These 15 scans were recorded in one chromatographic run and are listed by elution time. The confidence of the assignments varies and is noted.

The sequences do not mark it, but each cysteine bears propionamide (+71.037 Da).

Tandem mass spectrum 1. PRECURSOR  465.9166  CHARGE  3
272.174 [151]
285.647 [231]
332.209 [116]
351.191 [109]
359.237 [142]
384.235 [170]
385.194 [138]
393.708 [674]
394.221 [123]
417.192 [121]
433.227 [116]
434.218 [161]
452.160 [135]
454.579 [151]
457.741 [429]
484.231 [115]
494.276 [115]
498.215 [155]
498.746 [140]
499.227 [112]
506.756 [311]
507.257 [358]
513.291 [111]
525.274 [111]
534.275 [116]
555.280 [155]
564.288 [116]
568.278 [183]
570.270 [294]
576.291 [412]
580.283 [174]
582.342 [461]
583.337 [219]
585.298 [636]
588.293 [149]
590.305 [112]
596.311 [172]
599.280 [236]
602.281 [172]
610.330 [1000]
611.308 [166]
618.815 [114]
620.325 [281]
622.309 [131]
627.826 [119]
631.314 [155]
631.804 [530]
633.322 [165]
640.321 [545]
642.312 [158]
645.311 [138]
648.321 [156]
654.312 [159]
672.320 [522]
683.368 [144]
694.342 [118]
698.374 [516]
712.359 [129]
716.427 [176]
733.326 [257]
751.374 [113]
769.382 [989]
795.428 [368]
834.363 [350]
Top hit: VQRPEPSCRPR - 90%
Chemical formula: C57H98N22O17S
Intensity explained: 45%
Species: Homo sapiens
Order not shown by the fragments: V1-R3, P4-E5, P6-R9
Ion assignments: 272.174 [y2] | 384.235 [b3] | 385.194 [y6-NH3^2+] | 393.708 [y6^2+] | 506.756 [y8^2+] | 507.257 [y8^2+ isotope] | 576.291 [y9-NH3^2+] | 582.342 [a5] | 585.298 [y4-NH3] | 610.330 [b5] | 611.308 [b10^2+] | 640.321 [y10-NH3^2+] | 672.320 [y5-NH3] | 698.374 [precursor^2+] | 769.382 [y6-NH3]

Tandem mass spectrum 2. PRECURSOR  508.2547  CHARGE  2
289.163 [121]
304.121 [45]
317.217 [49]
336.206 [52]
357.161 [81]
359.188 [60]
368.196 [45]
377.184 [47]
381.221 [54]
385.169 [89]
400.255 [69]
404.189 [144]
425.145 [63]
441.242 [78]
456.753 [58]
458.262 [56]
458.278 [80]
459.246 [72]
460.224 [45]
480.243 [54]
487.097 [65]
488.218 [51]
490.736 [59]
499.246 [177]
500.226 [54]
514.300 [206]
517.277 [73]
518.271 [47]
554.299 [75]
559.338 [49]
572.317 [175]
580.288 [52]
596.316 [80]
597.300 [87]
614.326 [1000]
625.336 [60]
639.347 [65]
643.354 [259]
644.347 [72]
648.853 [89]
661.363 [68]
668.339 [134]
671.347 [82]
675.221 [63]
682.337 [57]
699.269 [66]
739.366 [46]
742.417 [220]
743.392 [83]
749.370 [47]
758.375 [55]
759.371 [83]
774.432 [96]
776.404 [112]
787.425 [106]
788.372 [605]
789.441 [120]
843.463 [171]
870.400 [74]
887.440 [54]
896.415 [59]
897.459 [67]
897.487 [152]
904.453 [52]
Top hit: QVCPLDNR - 99%
Chemical formula: C41H70N14O14S
Intensity explained: 34%
Species: Homo sapiens
Order not shown by the fragments: N7-R8
Ion assignments: 289.163 [y2] | 404.189 [y3] | 499.246 [precursor-H2O^2+] | 517.277 [y4] | 596.316 [y5-H2O] | 597.300 [y5-NH3] | 614.326 [y5] | 788.372 [y6] | 887.440 [y7]

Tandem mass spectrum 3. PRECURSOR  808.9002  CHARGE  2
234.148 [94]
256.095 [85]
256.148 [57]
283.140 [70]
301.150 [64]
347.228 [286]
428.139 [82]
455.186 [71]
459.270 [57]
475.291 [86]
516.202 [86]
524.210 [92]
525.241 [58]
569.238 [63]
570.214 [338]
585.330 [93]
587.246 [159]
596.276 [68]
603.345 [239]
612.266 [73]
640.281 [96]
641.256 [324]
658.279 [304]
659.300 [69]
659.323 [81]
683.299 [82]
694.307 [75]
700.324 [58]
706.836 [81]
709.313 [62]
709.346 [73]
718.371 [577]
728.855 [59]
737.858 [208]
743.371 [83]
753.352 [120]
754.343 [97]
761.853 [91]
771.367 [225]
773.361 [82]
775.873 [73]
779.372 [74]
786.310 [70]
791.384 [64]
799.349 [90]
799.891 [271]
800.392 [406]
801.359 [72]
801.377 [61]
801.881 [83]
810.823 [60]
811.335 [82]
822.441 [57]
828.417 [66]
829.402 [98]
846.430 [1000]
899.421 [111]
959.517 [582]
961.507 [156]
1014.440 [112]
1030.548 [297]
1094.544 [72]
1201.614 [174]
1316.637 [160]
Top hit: AAGTDGNALQDQQLSK - 99%
Chemical formula: C65H109N21O27
Intensity explained: 74%
Species: Homo sapiens
Order not shown by the fragments: G6-N7, S15-K16
Ion assignments: 234.148 [y2] | 283.140 [b4-H2O] | 301.150 [b4] | 347.228 [y3] | 455.186 [b6-H2O] | 475.291 [y4] | 569.238 [b7-H2O] | 570.214 [b7-NH3] | 585.330 [y5-H2O] | 587.246 [b7] | 603.345 [y5] | 641.256 [b8-NH3] | 658.279 [b8] | 709.346 [y13^2+] | 718.371 [y6] | 728.855 [y14-H2O^2+] | 737.858 [y14^2+] | 743.371 [a9] | 753.352 [b9-H2O] | 754.343 [b9-NH3] | 771.367 [b9] | 799.891 [precursor-H2O^2+] | 800.392 [precursor-NH3^2+] | 828.417 [y7-H2O] | 829.402 [y7-NH3] | 846.430 [y7] | 899.421 [b10] | 959.517 [y8] | 1014.440 [b11] | 1030.548 [y9] | 1201.614 [y11] | 1316.637 [y12]

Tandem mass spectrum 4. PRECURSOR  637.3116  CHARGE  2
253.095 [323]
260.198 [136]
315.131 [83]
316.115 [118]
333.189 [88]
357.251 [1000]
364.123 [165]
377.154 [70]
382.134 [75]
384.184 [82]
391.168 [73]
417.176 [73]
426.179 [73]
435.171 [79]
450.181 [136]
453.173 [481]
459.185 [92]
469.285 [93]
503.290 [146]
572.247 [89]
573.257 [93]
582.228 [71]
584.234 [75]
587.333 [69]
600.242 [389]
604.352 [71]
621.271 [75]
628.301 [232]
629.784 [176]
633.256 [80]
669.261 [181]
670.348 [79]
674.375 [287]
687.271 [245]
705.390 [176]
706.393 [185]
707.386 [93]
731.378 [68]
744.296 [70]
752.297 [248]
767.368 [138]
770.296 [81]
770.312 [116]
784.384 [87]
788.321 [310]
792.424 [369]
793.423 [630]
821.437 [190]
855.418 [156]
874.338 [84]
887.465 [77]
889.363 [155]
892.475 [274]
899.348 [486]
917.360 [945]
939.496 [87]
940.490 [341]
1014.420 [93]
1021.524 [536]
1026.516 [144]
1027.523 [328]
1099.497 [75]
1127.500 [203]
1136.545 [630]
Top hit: HDEAFSTEPLK - 99%
Chemical formula: C56H84N14O20
Intensity explained: 62%
Order not shown by the fragments: none
Ion assignments: 253.095 [b2] | 260.198 [y2] | 316.115 [internal DEA] | 357.251 [y3] | 364.123 [b3-H2O] | 382.134 [b3] | 450.181 [b8-H2O^2+] | 453.173 [b4] | 459.185 [b8^2+] | 572.247 [a5] | 582.228 [b5-H2O] | 587.333 [y5] | 600.242 [b5] | 628.301 [precursor-H2O^2+] | 669.261 [b6-H2O] | 674.375 [y6] | 687.271 [b6] | 770.312 [b7-H2O] | 788.321 [b7] | 821.437 [y7] | 889.363 [a8] | 892.475 [y8] | 899.348 [b8-H2O] | 917.360 [b8] | 1014.420 [b9] | 1021.524 [y9] | 1127.500 [b10] | 1136.545 [y10]
Likely also present: SSASFSTTAVSAR [z=2] - 333.189 [y3] | 503.290 [y5] | 705.390 [y7] | 792.424 [y8] | 939.496 [y9] | 1026.516 [y10]

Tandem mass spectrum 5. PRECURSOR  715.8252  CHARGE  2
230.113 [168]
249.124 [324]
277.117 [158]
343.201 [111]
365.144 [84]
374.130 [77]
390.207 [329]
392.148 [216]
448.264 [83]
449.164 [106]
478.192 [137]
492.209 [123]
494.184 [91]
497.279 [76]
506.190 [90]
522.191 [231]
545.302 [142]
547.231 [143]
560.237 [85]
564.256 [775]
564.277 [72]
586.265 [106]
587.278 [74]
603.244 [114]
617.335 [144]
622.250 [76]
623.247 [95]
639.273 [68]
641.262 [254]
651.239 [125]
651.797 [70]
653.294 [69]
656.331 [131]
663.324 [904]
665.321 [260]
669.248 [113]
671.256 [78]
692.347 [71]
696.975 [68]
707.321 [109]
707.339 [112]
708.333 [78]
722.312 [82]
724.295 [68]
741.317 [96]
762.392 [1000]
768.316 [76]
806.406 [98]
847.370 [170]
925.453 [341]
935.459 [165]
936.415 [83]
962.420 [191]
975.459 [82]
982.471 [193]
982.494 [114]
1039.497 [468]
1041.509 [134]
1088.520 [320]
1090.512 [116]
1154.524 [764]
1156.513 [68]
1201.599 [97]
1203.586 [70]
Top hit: FEDGGYVVCNTR - 99%
Chemical formula: C61H91N17O21S
Intensity explained: 55%
Order not shown by the fragments: F1-E2, N10-R12
Ion assignments: 249.124 [a2] | 277.117 [b2] | 374.130 [b3-H2O] | 390.207 [y3] | 392.148 [b3] | 449.164 [b4] | 478.192 [a5] | 506.190 [b5] | 547.231 [y4-NH3] | 564.256 [y4] | 651.239 [b6-H2O] | 663.324 [y5] | 669.248 [b6] | 762.392 [y6] | 768.316 [b7] | 925.453 [y7] | 982.471 [y8] | 1039.497 [y9] | 1154.524 [y10]

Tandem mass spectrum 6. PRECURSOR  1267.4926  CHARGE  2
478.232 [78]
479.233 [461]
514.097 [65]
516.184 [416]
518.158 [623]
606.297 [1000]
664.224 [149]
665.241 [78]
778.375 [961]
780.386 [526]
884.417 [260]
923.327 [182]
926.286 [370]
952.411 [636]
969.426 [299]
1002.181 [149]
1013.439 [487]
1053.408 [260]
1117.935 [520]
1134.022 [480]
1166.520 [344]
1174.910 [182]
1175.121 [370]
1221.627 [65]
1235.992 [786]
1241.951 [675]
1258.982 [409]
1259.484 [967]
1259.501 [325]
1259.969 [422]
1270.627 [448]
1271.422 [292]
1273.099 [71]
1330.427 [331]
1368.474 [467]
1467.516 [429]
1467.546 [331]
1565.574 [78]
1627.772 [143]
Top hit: NADM[Oxidation]SEDM[Oxidation]QQDAVDCATQAMEK - 90%
Chemical formula: C96H156N28O44S4
Intensity explained: 42%
Species: Homo sapiens
Order not shown by the fragments: N1-E6, D7-M8, Q9-A12, A16-T17, A19-K22
Ion assignments: 478.232 [y4] | 518.158 [b5-NH3] | 606.297 [y5] | 664.224 [b6] | 778.375 [y7] | 926.286 [b8] | 952.411 [y8] | 1166.520 [y10] | 1258.982 [precursor-NH3^2+] | 1259.484 [precursor-NH3^2+ isotope] | 1368.474 [b12] | 1467.546 [b13]

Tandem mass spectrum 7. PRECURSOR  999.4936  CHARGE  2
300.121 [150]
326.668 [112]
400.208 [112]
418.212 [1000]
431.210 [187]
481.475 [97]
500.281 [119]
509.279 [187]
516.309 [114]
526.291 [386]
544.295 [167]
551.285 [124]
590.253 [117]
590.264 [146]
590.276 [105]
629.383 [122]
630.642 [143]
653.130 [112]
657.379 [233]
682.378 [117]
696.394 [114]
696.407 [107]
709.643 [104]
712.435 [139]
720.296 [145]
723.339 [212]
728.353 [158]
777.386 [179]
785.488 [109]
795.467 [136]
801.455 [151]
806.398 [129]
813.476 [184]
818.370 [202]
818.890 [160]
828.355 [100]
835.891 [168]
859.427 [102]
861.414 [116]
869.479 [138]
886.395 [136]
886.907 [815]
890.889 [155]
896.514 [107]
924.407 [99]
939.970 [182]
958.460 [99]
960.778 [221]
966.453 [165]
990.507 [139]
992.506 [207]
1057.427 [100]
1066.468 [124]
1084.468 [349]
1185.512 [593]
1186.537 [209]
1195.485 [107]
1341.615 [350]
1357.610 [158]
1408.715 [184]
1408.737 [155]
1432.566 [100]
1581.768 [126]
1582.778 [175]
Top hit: LLTSELGVTEHVEGDPCK - 99%
Chemical formula: C85H140N22O31S
Intensity explained: 41%
Species: Homo sapiens
Order not shown by the fragments: S4-E5, G7-V8, E10-H11, V12-E13, G14-D15, P16-K18
Ion assignments: 418.212 [y3] | 526.291 [b5-H2O] | 544.295 [b5] | 590.264 [y5] | 629.383 [a6] | 657.379 [b6] | 696.394 [b7-H2O] | 795.467 [b8-H2O] | 813.476 [b8] | 818.370 [y7] | 835.891 [y15^2+] | 886.395 [y16^2+] | 896.514 [b9-H2O] | 990.507 [precursor-H2O^2+] | 1066.468 [y9-H2O] | 1084.468 [y9] | 1185.512 [y10] | 1341.615 [y12] | 1408.737 [b13]

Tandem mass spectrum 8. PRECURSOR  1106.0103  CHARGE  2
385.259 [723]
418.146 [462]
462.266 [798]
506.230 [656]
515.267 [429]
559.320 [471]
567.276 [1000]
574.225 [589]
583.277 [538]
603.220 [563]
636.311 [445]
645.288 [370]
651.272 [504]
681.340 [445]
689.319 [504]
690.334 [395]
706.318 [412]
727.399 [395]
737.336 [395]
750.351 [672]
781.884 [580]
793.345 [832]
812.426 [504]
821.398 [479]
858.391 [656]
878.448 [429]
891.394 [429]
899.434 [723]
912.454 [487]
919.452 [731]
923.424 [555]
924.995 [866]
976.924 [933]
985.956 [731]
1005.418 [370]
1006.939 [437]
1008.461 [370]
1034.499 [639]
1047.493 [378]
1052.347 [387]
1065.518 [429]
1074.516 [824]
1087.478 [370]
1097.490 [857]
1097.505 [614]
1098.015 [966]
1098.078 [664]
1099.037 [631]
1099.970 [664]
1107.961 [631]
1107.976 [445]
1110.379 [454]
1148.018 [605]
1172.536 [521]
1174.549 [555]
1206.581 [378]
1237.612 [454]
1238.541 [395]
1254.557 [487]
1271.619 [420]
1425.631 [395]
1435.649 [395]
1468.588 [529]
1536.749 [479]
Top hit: QLVSCSSDGGIAVWNM[Oxidation]DVSR - 90%
Chemical formula: C91H147N27O33S2
Intensity explained: 14%
Species: Homo sapiens
Order not shown by the fragments: Q1-S6, I11-R20
Ion assignments: 689.319 [b6] | 891.394 [b8] | 976.924 [y18-NH3^2+] | 1005.418 [b10] | 1097.505 [precursor-NH3^2+] | 1098.015 [precursor-NH3^2+ isotope] | 1172.536 [b12-NH3] | 1206.581 [y10] | 1435.649 [y13]

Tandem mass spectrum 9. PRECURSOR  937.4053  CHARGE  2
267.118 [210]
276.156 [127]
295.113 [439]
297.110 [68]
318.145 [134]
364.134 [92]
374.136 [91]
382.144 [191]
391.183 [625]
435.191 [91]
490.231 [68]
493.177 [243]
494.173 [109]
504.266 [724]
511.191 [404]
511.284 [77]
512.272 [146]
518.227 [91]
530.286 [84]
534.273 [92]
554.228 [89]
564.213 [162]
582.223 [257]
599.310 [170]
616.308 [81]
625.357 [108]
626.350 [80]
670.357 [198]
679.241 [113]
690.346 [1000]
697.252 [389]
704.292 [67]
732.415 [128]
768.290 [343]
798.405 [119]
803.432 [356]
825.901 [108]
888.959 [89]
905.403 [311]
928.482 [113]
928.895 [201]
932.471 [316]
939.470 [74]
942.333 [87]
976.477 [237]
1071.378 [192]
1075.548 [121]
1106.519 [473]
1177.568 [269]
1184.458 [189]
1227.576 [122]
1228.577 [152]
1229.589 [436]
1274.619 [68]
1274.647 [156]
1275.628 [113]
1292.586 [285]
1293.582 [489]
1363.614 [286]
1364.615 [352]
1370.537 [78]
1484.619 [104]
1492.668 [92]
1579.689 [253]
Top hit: M[Oxidation]FSEADACELWIDEK - 99%
Chemical formula: C81H120N18O29S2
Intensity explained: 70%
Species: Homo sapiens
Order not shown by the fragments: M1-F2, E14-K15
Ion assignments: 267.118 [a2] | 276.156 [y2] | 295.113 [b2] | 318.145 [b3-CH4SO] | 364.134 [b3-H2O] | 382.144 [b3] | 391.183 [y3] | 435.191 [internal FSEA] | 493.177 [b4-H2O] | 504.266 [y4] | 511.191 [b4] | 518.227 [b5-CH4SO] | 554.228 [a5] | 564.213 [b5-H2O] | 582.223 [b5] | 679.241 [b6-H2O] | 690.346 [y5] | 697.252 [b6] | 704.292 [b7-CH4SO] | 768.290 [b7] | 803.432 [y6] | 905.403 [precursor-CH4SO^2+] | 928.895 [precursor-NH3^2+] | 932.471 [y7] | 942.333 [b8] | 1071.378 [b9] | 1106.519 [y8] | 1177.568 [y9] | 1184.458 [b10] | 1292.586 [y10] | 1363.614 [y11] | 1364.615 [y11 isotope] | 1370.537 [b11] | 1492.668 [y12] | 1579.689 [y13]
Likely also present: LQQTQAQVDEVVDIMR [z=2] - 534.273 [y4] | 670.357 [b6] | 976.477 [y8] | 1075.548 [y9] | 1274.647 [y11]

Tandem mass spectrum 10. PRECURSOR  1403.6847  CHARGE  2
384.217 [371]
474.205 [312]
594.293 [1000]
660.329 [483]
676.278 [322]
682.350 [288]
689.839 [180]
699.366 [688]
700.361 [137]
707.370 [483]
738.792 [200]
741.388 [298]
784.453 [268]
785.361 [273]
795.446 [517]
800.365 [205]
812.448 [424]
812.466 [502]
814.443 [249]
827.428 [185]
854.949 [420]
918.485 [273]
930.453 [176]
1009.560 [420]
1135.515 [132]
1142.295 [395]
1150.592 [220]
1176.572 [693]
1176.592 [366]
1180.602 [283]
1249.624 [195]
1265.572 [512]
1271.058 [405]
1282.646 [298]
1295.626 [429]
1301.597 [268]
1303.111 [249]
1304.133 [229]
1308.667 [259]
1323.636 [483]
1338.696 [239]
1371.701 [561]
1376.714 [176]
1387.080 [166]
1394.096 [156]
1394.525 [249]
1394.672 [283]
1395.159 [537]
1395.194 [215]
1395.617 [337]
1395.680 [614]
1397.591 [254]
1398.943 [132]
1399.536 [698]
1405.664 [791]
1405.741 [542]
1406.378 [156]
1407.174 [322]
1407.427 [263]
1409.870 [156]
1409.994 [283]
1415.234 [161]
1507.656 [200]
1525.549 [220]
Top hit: VLEDNKLPGAICSLTCGGADIGTAM[Oxidation]AK - 60%; another sequence or form - 40%
Ion assignments: 594.293 [y6] | 682.350 [b6-NH3] | 699.366 [b6] | 707.370 [y7] | 784.453 [a7] | 812.448 [b7] | 1265.572 [y13-NH3] | 1371.701 [precursor-CH4SO^2+] | 1394.672 [precursor-H2O^2+] | 1395.194 [precursor-NH3^2+] | 1395.680 [y14]

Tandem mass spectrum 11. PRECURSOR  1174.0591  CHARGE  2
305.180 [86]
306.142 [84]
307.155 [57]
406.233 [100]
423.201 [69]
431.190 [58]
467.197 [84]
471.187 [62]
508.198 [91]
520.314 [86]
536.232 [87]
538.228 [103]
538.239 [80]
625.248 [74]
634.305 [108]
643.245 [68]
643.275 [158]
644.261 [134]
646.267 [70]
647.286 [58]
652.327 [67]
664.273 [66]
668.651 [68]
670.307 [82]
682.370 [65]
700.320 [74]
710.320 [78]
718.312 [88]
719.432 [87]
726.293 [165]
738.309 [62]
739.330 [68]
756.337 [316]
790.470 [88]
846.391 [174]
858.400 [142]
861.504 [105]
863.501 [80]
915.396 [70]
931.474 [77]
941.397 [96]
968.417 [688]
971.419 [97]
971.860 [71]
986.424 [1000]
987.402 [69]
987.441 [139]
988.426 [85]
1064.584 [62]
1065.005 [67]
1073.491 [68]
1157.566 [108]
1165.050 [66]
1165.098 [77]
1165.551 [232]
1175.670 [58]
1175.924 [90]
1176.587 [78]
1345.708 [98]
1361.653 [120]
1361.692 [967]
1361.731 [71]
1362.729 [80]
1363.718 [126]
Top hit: FASYCLTEPGSGSDAASLLTSAK - 90%
Chemical formula: C101H159N25O37S
Intensity explained: 49%
Species: Homo sapiens
Order not shown by the fragments: F1-A2, Y4-C5, T7-E8, P9-D14, S17-L19, S21-K23
Ion assignments: 305.180 [y3] | 306.142 [b3] | 406.233 [y4] | 538.228 [internal SYCL] | 625.248 [b5-H2O] | 643.245 [b5] | 719.432 [y7] | 756.337 [b6] | 790.470 [y8] | 861.504 [y9] | 968.417 [b8-H2O] | 986.424 [b8] | 1065.005 [y21^2+] | 1165.050 [precursor-H2O^2+] | 1165.551 [precursor-NH3^2+] | 1361.692 [y15]

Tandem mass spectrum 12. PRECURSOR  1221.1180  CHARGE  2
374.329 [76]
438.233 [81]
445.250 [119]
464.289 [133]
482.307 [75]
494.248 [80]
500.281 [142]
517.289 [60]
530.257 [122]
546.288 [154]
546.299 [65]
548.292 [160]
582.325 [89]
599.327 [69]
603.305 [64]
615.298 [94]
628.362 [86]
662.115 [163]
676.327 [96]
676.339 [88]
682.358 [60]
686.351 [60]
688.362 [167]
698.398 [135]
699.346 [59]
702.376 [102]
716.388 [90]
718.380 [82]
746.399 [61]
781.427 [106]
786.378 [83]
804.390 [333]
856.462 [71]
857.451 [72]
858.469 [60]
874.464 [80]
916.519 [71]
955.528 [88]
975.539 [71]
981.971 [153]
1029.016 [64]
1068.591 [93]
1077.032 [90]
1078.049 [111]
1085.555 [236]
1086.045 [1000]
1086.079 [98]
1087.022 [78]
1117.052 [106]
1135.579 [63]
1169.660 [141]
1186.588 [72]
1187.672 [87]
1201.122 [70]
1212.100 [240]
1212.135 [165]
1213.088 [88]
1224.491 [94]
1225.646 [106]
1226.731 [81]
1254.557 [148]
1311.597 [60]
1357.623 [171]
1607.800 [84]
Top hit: ATVPIYATGVLTCYIQEEDRK - 90%
Chemical formula: C108H173N27O35S
Intensity explained: 31%
Species: Homo sapiens
Order not shown by the fragments: A1-V3, P4-A7, T8-G9, V10-T12, C13-I15, E17-K21
Ion assignments: 464.289 [b5-H2O] | 530.257 [y4-NH3] | 676.327 [y5] | 698.398 [b7-H2O] | 716.388 [b7] | 786.378 [y6-H2O] | 804.390 [y6] | 856.462 [b9-H2O] | 874.464 [b9] | 955.528 [b10-H2O] | 1068.591 [b11-H2O] | 1077.032 [y18-NH3^2+] | 1085.555 [y18^2+] | 1169.660 [b12-H2O] | 1187.672 [b12] | 1212.100 [precursor-H2O^2+] | 1254.557 [y9] | 1607.800 [y13-NH3]

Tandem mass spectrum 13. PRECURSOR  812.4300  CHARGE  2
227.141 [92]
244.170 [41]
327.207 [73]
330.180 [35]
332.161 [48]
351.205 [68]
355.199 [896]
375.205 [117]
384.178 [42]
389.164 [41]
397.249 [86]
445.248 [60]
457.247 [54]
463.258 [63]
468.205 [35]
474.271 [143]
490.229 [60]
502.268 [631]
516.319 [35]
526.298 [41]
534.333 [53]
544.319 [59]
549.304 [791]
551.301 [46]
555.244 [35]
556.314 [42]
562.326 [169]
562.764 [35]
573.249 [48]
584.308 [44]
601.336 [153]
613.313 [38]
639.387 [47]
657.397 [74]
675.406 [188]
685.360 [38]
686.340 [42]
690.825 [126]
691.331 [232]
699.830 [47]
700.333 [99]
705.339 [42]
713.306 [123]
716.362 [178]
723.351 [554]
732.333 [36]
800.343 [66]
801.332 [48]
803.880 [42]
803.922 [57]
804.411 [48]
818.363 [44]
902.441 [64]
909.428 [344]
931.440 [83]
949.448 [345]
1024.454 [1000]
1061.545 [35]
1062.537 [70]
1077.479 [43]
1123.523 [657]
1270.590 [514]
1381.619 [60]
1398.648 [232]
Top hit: VLTTFLPDSSVSGTSL - 60%; another sequence or form - 40%
Ion assignments: 397.249 [b4-H2O] | 534.333 [a5] | 544.319 [b5-H2O] | 562.326 [b5] | 657.397 [b6-H2O] | 675.406 [b6] | 803.922 [precursor-NH3^2+] | 931.440 [y10-H2O] | 949.448 [y10] | 1061.545 [b10] | 1062.537 [y11]

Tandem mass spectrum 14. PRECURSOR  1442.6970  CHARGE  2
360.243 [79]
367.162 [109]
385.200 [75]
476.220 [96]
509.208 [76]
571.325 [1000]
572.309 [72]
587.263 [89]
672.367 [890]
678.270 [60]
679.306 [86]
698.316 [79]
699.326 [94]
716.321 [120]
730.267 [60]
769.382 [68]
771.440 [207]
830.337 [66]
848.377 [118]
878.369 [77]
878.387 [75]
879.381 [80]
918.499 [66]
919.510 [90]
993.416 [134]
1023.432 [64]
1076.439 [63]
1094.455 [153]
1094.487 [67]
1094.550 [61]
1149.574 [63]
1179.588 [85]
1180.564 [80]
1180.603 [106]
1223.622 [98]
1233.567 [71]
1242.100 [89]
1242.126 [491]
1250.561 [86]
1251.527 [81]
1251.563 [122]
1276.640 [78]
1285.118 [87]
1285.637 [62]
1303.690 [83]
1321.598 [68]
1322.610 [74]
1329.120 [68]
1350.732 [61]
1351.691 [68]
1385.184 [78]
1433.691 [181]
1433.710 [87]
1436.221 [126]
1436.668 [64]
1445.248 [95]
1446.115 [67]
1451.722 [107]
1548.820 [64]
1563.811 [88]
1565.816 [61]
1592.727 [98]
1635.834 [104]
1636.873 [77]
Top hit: DLSSPSQYDTGVALTGLSCFVTPDLAR - 99%
Chemical formula: C125H198N32O44S
Intensity explained: 50%
Species: Homo sapiens
Order not shown by the fragments: L2-S3, S4-S6, Q7-Y8, G11-V12, L14-G16, S18-C19, P23-R27
Ion assignments: 571.325 [y5] | 587.263 [b6] | 672.367 [y6] | 771.440 [y7] | 878.387 [b8] | 918.499 [y8] | 993.416 [b9] | 1076.439 [b10-H2O] | 1094.455 [b10] | 1149.574 [y21^2+] | 1179.588 [y10] | 1250.561 [b12] | 1251.563 [b12 isotope] | 1276.640 [y24-NH3^2+] | 1285.118 [y24^2+] | 1321.598 [b13] | 1322.610 [b13 isotope] | 1385.184 [y26^2+] | 1433.691 [precursor-H2O^2+] | 1433.710 [y13-NH3] | 1563.811 [y14] | 1592.727 [b16]

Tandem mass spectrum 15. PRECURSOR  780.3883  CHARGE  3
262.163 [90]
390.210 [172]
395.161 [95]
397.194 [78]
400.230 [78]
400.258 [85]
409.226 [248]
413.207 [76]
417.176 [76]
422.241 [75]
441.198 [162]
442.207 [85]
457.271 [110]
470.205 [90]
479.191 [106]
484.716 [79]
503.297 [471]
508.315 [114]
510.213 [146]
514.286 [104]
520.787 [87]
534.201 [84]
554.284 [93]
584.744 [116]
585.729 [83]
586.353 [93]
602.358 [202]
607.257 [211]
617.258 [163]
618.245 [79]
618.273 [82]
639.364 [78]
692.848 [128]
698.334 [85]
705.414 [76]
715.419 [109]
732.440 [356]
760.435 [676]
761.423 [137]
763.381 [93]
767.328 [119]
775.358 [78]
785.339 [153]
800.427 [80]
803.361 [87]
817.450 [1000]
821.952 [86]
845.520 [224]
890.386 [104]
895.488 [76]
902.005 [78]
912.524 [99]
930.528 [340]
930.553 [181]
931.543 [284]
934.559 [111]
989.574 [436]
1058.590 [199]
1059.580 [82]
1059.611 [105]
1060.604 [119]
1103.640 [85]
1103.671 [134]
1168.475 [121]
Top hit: EATWESVSMM[Oxidation]LQLGGTVIGSAR - 75%; EATWESVSM[Oxidation]MLQLGGTVIGSAR - 25%
Localization is not certain.
Species: Homo sapiens
Ion assignments (top candidate): 390.210 [y4] | 400.230 [y9-H2O^2+] | 409.226 [y9^2+] | 417.176 [internal TWE] | 470.205 [b4-H2O] | 503.297 [y5] | 520.787 [y11-H2O^2+] | 586.353 [y12^2+] | 602.358 [y6] | 617.258 [b5] | 760.435 [y8] | 775.358 [a7] | 785.339 [b7-H2O] | 800.427 [y9-NH3] | 803.361 [b7] | 817.450 [y9] | 890.386 [b8] | 912.524 [y10-H2O] | 930.528 [y10] | 1058.590 [y11] | 1168.475 [b10]

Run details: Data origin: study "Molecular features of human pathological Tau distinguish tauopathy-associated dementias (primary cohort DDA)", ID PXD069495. The biological material was derived from Homo sapiens. Conditions of this sample: material: cerebral cortex; clinical group: chronic traumatic encephalopathy; extract: sarkosyl-insoluble fraction. Cleaved with trypsin. Note that the instrument was timsTOF Pro.